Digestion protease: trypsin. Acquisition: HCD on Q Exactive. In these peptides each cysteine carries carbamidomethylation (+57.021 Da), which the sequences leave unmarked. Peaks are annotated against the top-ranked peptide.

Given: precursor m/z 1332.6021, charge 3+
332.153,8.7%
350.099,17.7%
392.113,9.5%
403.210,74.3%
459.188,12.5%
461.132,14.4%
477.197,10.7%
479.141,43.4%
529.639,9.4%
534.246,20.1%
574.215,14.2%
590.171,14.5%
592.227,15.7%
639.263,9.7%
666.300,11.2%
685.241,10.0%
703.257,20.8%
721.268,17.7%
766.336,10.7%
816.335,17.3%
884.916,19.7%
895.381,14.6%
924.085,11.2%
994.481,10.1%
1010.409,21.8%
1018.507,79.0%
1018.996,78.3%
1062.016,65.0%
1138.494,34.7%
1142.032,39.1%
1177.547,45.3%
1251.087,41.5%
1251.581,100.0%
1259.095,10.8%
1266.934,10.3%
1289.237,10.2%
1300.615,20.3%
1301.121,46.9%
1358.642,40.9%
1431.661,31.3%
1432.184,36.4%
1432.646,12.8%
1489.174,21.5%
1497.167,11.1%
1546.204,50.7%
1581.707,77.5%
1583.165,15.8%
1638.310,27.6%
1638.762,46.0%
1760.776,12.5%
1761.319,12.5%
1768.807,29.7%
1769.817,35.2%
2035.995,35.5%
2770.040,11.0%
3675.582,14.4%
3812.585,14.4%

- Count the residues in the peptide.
  Residues: 35.

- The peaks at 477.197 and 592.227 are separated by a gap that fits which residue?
  The distance between the peaks is 115.030, which fits the residue mass of aspartate (D), 115.027.

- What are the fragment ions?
  1251.581 is y10, 1018.507 is y18^2, 1581.707 is y28^2, 403.210 is y3, 1062.016 is y19^2, 1546.204 is y27^2, 1301.121 is y23^2 iso1, 1177.547 is y21^2, 479.141 is int(ESM[+15.9949]D), 1251.087 is y22^2, 1142.032 is y20^2, 2035.995 is y18, 1769.817 is y15 iso1, 1138.494 is y9, 1431.661 is y25^2, 1768.807 is y15, 1010.409 is y8, 1489.174 is y26^2, 703.257 is b6-H2O, 1300.615 is y23^2, 534.246 is y4, 884.916 is y15^2, 350.099 is int(SM[+15.9949]D), 721.268 is b6, 816.335 is b7-H2O, 592.227 is b5, 895.381 is y7, 574.215 is b5-H2O, 459.188 is b4-H2O, 477.197 is b4, 766.336 is y6, 392.113 is int(M[+15.9949]DE)

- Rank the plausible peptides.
  LESM[+15.9949]DEIANDFDVFACSPGLGAFELLKDETMMPMR
Certainty: 95%
Lower-ranked matches: none

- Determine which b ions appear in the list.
  b4, b5 and b6.